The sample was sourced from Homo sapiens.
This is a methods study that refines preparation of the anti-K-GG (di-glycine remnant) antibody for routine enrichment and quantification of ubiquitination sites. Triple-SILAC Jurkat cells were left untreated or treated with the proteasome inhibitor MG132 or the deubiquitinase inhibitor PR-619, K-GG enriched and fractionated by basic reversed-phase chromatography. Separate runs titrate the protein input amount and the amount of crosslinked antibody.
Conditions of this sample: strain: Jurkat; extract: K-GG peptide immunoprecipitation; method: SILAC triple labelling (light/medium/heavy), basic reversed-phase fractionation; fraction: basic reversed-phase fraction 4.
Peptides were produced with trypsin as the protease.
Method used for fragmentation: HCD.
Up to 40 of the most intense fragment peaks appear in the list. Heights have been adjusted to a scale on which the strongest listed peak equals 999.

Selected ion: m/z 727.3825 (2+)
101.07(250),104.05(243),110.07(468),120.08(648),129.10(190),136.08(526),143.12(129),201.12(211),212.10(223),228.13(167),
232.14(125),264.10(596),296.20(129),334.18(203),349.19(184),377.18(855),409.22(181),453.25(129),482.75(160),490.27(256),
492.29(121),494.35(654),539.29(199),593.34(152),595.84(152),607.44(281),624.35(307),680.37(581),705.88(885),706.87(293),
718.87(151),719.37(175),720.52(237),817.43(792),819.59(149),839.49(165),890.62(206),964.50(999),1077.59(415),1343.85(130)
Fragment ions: y2 232.14, y4 492.29, y5 593.34, y6 680.37, y7 817.43, y7^2 409.22, y8 964.50, y8^2 482.75, y9 1077.59, y9^2 539.29, y10^2 595.84, y11^2 624.35, b2 264.10, b3 377.18, b4 490.27, a3 349.19, precursor-NH3^2 718.87, H immonium 110.07, F immonium 120.08, Y immonium 136.08, precursor-NH3^2 M+1 719.37
Likeliest peptide: [Carbamyl]-YGLIFHSTFIGR [0.99]
Mass error: -0.6 ppm
Share of listed intensity explained: 62%
Organism: Homo sapiens
Order taken from the database: F9-I10, G11-R12